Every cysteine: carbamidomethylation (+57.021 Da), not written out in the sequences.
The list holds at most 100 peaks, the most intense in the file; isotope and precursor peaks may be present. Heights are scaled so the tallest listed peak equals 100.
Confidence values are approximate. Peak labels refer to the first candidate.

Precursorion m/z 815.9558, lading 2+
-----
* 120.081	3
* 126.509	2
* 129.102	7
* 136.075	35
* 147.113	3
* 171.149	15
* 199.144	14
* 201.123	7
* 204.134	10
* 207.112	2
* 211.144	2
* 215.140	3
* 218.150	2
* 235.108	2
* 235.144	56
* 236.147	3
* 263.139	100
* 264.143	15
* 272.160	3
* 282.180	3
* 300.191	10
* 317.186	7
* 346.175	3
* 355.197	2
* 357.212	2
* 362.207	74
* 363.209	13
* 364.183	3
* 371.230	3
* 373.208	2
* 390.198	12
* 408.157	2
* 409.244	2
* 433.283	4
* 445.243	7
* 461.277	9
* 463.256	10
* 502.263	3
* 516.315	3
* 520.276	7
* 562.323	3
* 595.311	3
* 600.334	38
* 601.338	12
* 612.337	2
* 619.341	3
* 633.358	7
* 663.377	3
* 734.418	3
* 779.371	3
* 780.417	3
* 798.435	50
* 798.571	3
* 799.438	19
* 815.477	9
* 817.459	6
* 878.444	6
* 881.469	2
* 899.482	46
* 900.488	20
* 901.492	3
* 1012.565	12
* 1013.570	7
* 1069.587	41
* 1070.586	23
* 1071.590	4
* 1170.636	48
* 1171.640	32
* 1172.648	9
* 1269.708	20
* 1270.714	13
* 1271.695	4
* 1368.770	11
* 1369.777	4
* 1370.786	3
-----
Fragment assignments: 129.102 is y1-18 | 136.075 is imm Y | 147.113 is y1 | 171.149 is int VV-28 | 199.144 is int VV | 201.123 is int VT | 204.134 is y2 | 211.144 is int PL | 215.140 is int IT | 235.144 is a2 | 236.147 is a2 M+1 | 263.139 is b2 | 264.143 is b2 M+1 | 272.160 is int TGI | 282.180 is int VVT-18 | 300.191 is int VVT | 357.212 is int VVTG | 362.207 is b3 | 363.209 is b3 M+1 | 371.230 is int VTGI | 373.208 is int TGIT | 390.198 is y4 | 409.244 is int PTPL | 433.283 is a4 | 461.277 is b4 | 562.323 is b5 | 595.311 is int PTPLGE | 600.334 is y6 | 601.338 is y6 M+1 | 619.341 is b6 | 734.418 is y15^2 | 780.417 is y8-18 | 798.435 is y8 | 799.438 is y8 M+1 | 881.469 is y9-18 | 899.482 is y9 | 900.488 is y9 M+1 | 901.492 is y9 M+2 | 1012.565 is y10 | 1013.570 is y10 M+1 | 1069.587 is y11 | 1070.586 is y11 M+1 | 1071.590 is y11 M+2 | 1170.636 is y12 | 1171.640 is y12 M+1 | 1172.648 is y12 M+2 | 1269.708 is y13 | 1270.714 is y13 M+1 | 1368.770 is y14 | 1369.777 is y14 M+1 | 1370.786 is y14 M+2
Peptide candidates:
1. YVVVTGITPTPLGEGK [0.99]
Mods: none
Elemental formula: C75H123N17O23
Monoisotopic mass: 1629.8978 Da
Matched intensity: 89%
Cleavages seen: 12 of 15
From protein: C-1-tetrahydrofolate synthase, cytoplasmic (MTHFD1, P11586)
Residues: 371-386
Protein's organism: Homo sapiens
Order taken from the database: P9-T10, P11-L12, G13-E14

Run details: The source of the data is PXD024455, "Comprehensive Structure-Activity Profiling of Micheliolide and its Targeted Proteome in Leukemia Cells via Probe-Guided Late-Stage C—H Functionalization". Organism of origin: Homo sapiens. Experimental condition: strain: M9-ENL1; material: cell lysate; extract: neutravidin pull-down with biotinylated micheliolide probe. The sample was digested using trypsin. Fragmentation: HCD; instrument: Q Exactive Plus.